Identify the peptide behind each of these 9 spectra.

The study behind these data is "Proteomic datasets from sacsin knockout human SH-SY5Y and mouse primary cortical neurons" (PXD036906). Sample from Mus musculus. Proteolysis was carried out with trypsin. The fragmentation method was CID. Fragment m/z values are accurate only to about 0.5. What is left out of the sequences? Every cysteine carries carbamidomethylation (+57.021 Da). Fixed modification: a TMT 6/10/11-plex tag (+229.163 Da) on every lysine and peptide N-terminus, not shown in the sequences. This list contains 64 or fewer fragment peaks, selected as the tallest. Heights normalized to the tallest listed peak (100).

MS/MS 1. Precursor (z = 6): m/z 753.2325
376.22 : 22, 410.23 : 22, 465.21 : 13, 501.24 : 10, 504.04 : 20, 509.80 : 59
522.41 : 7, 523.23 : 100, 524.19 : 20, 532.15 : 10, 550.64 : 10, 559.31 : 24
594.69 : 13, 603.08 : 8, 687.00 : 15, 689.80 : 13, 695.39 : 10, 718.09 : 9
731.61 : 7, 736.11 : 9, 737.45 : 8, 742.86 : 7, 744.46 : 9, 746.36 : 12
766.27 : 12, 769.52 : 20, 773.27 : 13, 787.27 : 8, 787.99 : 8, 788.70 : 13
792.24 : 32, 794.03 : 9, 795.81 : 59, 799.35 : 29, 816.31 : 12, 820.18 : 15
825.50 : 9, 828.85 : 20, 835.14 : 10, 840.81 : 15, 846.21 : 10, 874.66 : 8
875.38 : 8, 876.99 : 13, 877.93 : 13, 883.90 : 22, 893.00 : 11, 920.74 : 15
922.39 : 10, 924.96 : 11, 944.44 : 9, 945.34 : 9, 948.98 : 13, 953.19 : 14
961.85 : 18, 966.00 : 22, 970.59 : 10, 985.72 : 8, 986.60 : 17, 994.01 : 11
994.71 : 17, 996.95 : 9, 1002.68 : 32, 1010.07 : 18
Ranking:
#1 SGSAADTQAVADAVTYQLGFHSIELNEPPLVHTAASLFK - 90%
Mods: only the fixed ones; Calculated mass: 4513.3535 Da; Mass error: -0.5 ppm; Bonds covered: 5 of 38
Marked peaks: 376.22 -> y1 +K; 523.23 -> y2 +F; 532.15 -> b4; 509.80 -> b9 2+; 737.45 -> b14 2+; 524.19 -> y2 iso1

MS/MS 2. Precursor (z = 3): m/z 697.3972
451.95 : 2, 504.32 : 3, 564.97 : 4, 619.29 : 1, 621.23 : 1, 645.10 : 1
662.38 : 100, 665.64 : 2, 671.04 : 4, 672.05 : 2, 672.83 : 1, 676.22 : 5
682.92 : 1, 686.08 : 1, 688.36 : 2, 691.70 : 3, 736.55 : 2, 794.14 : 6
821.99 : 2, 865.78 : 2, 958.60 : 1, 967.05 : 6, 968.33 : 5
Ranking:
#1 MSPKPELTEDQK - 90%
Mods: only the fixed ones; Calculated mass: 2089.1698 Da; Mass error: -0.0 ppm; Bonds covered: 4 of 11
Marked peaks: 504.32 -> y2 +QK; 821.99 -> y10 2+; 865.78 -> y11 2+ +S; 564.97 -> b6 2+; 794.14 -> b10 2+; 691.70 -> precursor-H2O 3+

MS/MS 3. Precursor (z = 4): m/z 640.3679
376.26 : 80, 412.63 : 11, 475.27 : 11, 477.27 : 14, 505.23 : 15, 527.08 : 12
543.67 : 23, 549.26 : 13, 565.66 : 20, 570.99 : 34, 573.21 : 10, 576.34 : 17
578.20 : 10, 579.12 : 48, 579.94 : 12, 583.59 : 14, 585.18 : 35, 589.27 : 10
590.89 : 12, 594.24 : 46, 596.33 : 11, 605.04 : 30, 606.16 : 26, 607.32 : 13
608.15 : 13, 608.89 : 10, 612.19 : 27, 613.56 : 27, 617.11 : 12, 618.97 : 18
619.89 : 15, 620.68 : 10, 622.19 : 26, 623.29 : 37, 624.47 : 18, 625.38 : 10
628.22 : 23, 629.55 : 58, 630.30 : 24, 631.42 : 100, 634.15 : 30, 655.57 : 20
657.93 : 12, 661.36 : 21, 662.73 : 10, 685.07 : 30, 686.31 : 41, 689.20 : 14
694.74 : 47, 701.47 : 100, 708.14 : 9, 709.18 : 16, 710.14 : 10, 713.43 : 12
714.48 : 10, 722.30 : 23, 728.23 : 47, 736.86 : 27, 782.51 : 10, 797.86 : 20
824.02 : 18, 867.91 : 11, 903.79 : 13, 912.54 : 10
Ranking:
#1 LTPSPVDFTITPETLQNVK - 99%
Mods: only the fixed ones; Calculated mass: 2557.4409 Da; Mass error: +0.6 ppm; Bonds covered: 7 of 18
Marked peaks: 376.26 -> y1 +K; 475.27 -> y2 +V; 589.27 -> y3 +N; 686.31 -> y10 2+; 736.86 -> y11 2+ +T; 867.91 -> y13 2+ +DF; 594.24 -> b9 2+; 701.47 -> b11 2+ +IT

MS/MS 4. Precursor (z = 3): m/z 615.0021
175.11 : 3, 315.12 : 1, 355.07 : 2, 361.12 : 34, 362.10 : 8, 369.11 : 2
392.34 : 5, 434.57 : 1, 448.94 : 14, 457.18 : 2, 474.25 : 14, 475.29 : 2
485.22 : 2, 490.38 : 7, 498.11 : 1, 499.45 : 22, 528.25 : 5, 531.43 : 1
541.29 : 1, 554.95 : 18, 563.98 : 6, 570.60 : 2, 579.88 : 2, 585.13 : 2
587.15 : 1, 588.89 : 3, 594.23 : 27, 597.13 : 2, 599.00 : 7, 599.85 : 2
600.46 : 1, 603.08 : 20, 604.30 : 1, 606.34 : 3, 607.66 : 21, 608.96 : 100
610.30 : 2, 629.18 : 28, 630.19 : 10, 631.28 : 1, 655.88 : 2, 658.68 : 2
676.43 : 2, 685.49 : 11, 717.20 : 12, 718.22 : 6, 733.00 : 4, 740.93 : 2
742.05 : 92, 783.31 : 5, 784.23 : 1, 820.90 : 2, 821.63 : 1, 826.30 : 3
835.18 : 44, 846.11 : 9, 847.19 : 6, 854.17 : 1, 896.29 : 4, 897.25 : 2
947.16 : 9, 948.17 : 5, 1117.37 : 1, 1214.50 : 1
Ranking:
#1 AGVATPGLTEDQLWR - 99%
Mods: only the fixed ones; Calculated mass: 1841.9839 Da; Mass error: +0.3 ppm; Bonds covered: 11 of 14
Marked peaks: 175.11 -> y1 +R; 361.12 -> y2 +W; 717.20 -> y5 +DQL; 846.11 -> y6 +E; 947.16 -> y7 +T; 1117.37 -> y9 +GL; 1214.50 -> y10 +P; 607.66 -> y10 2+; 457.18 -> b3 +AGV; 528.25 -> b4 +A; 629.18 -> b5 +T; 783.31 -> b7 +PG; 392.34 -> b7 2+; 896.29 -> b8 +L; 448.94 -> b8 2+; 499.45 -> b9 2+ +T; 563.98 -> b10 2+ +E; 685.49 -> b12 2+ +DQ; 742.05 -> b13 2+ +L; 835.18 -> b14 2+ +W; 490.38 -> b9-H2O 2+; 554.95 -> b10-H2O 2+; 676.43 -> b12-H2O 2+; 733.00 -> b13-H2O 2+; 474.25 -> y3 or y7 2+; 608.96 -> precursor-H2O 3+; 362.10 -> y2 iso1; 630.19 -> b5 iso1; 718.22 -> y5 iso1; 784.23 -> b7 iso1; 847.19 -> y6 iso1; 897.25 -> b8 iso1; 948.17 -> y7 iso1

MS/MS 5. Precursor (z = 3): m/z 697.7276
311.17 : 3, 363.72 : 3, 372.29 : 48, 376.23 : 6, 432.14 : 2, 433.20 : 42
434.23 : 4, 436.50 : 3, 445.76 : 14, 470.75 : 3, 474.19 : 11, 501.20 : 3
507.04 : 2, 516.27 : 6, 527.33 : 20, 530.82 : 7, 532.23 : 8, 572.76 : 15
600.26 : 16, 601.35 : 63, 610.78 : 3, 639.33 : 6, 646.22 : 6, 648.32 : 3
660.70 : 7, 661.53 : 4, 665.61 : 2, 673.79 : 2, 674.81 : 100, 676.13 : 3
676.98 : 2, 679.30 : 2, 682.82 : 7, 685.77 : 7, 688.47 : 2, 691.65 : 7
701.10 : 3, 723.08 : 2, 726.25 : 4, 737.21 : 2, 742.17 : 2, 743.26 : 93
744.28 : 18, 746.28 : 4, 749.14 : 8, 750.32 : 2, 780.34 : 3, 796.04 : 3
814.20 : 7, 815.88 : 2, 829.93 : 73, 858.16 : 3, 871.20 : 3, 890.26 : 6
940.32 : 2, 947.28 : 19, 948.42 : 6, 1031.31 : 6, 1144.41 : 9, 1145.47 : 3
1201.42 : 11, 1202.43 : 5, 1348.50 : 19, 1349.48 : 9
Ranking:
#1 DGVVTIGCIGFPNVGK - 99%
Mods: only the fixed ones; Calculated mass: 2090.1600 Da; Mass error: +0.5 ppm; Bonds covered: 13 of 15
Marked peaks: 376.23 -> y1 +K; 433.20 -> y2 +G; 532.23 -> y3 +V; 646.22 -> y4 +N; 743.26 -> y5 +P; 372.29 -> y5 2+; 890.26 -> y6 +F; 445.76 -> y6 2+; 947.28 -> y7 +G; 474.19 -> y7 2+; 530.82 -> y8 2+ +I; 610.78 -> y9 2+ +C; 639.33 -> y10 2+ +G; 746.28 -> y12 2+ +TI; 501.20 -> b3 +DGV; 600.26 -> b4 +V; 701.10 -> b5 +T; 814.20 -> b6 +I; 871.20 -> b7 +G; 1031.31 -> b8 +C; 516.27 -> b8 2+; 1144.41 -> b9 +I; 572.76 -> b9 2+; 1201.42 -> b10 +G; 601.35 -> b10 2+; 1348.50 -> b11 +F; 674.81 -> b11 2+; 780.34 -> b13 2+ +PN; 829.93 -> b14 2+ +V; 726.25 -> y5-NH3; 434.23 -> y2 iso1; 744.28 -> y5 iso1; 948.42 -> y7 iso1; 1145.47 -> b9 iso1; 1202.43 -> b10 iso1; 1349.48 -> b11 iso1

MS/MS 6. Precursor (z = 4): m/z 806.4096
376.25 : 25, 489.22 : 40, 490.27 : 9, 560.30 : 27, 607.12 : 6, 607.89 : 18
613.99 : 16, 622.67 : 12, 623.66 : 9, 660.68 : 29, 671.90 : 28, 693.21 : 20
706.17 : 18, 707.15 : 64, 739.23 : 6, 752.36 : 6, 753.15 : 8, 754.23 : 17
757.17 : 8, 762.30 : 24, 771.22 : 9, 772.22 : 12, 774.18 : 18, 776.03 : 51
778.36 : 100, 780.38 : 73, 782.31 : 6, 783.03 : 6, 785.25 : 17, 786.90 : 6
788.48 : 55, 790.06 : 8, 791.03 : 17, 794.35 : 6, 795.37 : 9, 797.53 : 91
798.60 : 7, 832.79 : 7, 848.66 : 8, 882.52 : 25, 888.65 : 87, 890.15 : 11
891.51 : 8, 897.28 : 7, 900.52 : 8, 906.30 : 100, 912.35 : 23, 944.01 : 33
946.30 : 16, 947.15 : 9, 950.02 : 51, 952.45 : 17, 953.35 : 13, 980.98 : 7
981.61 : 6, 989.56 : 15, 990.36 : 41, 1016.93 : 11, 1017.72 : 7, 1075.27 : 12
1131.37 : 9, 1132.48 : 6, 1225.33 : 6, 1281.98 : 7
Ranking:
#1 KLEENDDDSCLNSPWADNTALK - 90%
Mods: only the fixed ones; Calculated mass: 3221.6119 Da; Mass error: -0.8 ppm; Bonds covered: 8 of 21
Marked peaks: 376.25 -> y1 +K; 489.22 -> y2 +L; 560.30 -> y3 +A; 780.38 -> y12 2+; 753.15 -> b9 2+; 832.79 -> b10 2+ +C; 946.30 -> b12 2+ +LN; 990.36 -> b13 2+ +S; 1131.37 -> b15 2+ +PW; 980.98 -> b13-H2O 2+; 490.27 -> y2 iso1

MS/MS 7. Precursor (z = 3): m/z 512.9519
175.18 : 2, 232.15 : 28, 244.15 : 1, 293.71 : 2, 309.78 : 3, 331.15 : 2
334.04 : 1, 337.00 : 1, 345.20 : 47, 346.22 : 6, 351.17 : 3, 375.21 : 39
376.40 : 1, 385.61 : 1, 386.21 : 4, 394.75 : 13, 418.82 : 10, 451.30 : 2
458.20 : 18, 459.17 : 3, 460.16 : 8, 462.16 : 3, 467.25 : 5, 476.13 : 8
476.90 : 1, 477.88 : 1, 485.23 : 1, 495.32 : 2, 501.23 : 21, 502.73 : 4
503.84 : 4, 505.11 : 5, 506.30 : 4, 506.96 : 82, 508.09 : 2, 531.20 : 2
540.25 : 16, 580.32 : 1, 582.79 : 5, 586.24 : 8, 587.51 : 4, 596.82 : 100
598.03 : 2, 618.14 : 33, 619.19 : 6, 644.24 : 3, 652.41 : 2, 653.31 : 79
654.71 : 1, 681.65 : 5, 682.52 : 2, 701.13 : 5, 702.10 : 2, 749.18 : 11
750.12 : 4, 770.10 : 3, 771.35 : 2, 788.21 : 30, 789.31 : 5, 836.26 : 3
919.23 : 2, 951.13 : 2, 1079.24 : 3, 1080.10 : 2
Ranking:
#1 FQIMSDQIIGR - 99%
Mods: only the fixed ones; Calculated mass: 1535.8333 Da; Mass error: +0.4 ppm; Bonds covered: 9 of 10
Marked peaks: 232.15 -> y2 +GR; 345.20 -> y3 +I; 458.20 -> y4 +I; 586.24 -> y5 +Q; 293.71 -> y5 2+; 701.13 -> y6 +D; 351.17 -> y6 2+; 788.21 -> y7 +S; 394.75 -> y7 2+; 460.16 -> y8 2+ +M; 505.11 -> b2 +FQ; 618.14 -> b3 +I; 749.18 -> b4 +M; 375.21 -> b4 2+; 836.26 -> b5 +S; 418.82 -> b5 2+; 476.13 -> b6 2+ +D; 1079.24 -> b7 +Q; 540.25 -> b7 2+; 596.82 -> b8 2+ +I; 653.31 -> b9 2+ +I; 681.65 -> b10 2+ +G; 467.25 -> b6-H2O 2+; 531.20 -> b7-H2O 2+; 644.24 -> b9-H2O 2+; 506.96 -> precursor-H2O 3+; 459.17 -> y4 iso1; 619.19 -> b3 iso1; 702.10 -> y6 iso1; 750.12 -> b4 iso1; 789.31 -> y7 iso1; 1080.10 -> b7 iso1

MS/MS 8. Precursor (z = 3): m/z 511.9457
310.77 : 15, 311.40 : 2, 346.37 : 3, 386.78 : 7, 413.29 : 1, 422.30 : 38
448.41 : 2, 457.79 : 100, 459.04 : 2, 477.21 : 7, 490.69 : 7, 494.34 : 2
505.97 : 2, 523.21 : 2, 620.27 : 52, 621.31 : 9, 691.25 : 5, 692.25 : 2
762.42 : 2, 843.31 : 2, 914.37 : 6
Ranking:
#1 SPSAEAAAPPPGPR - 90%
Mods: only the fixed ones; Calculated mass: 1532.8150 Da; Mass error: +0.2 ppm; Bonds covered: 4 of 13
Marked peaks: 523.21 -> y5; 620.27 -> y6 +P; 310.77 -> y6 2+; 691.25 -> y7 +A; 346.37 -> y7 2+; 762.42 -> y8 +A; 386.78 -> b6 2+; 843.31 -> b7 +A; 422.30 -> b7 2+; 914.37 -> b8 +A; 457.79 -> b8 2+; 621.31 -> y6 iso1; 692.25 -> y7 iso1

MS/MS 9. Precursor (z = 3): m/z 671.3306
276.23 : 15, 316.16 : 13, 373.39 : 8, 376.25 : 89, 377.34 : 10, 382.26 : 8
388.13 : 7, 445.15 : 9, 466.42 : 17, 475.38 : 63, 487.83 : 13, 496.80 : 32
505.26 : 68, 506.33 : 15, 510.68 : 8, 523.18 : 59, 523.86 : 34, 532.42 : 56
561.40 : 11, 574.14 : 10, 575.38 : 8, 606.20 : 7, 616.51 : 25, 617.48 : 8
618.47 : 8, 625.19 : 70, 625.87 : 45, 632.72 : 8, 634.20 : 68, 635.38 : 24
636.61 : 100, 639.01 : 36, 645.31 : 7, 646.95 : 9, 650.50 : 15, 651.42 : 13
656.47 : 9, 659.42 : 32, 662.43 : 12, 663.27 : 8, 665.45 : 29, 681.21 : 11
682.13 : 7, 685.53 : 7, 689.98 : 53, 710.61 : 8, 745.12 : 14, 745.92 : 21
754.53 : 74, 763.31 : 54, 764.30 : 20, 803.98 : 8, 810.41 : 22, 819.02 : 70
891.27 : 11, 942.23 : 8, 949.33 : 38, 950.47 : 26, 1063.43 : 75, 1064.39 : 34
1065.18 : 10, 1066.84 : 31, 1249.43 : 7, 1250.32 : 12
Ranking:
#1 DNFGGGNTAWEEEK - 99%
Mods: only the fixed ones; Calculated mass: 2010.9689 Da; Mass error: +0.5 ppm; Bonds covered: 10 of 13
Marked peaks: 376.25 -> y1 +K; 505.26 -> y2 +E; 634.20 -> y3 +E; 763.31 -> y4 +E; 382.26 -> y4 2+; 949.33 -> y5 +W; 475.38 -> y5 2+; 510.68 -> y6 2+ +A; 561.40 -> y7 2+ +T; 646.95 -> y9 2+ +GN; 606.20 -> b3 +DNF; 663.27 -> b4 +G; 891.27 -> b7 +GGN; 496.80 -> b8 2+ +T; 1063.43 -> b9 +A; 532.42 -> b9 2+; 1249.43 -> b10 +W; 625.19 -> b10 2+; 689.98 -> b11 2+ +E; 754.53 -> b12 2+ +E; 819.02 -> b13 2+ +E; 645.31 -> b4-H2O; 487.83 -> b8-H2O 2+; 523.18 -> b9-H2O 2+; 665.45 -> precursor-H2O 3+; 377.34 -> y1 iso1; 506.33 -> y2 iso1; 635.38 -> y3 iso1; 764.30 -> y4 iso1; 950.47 -> y5 iso1; 1064.39 -> b9 iso1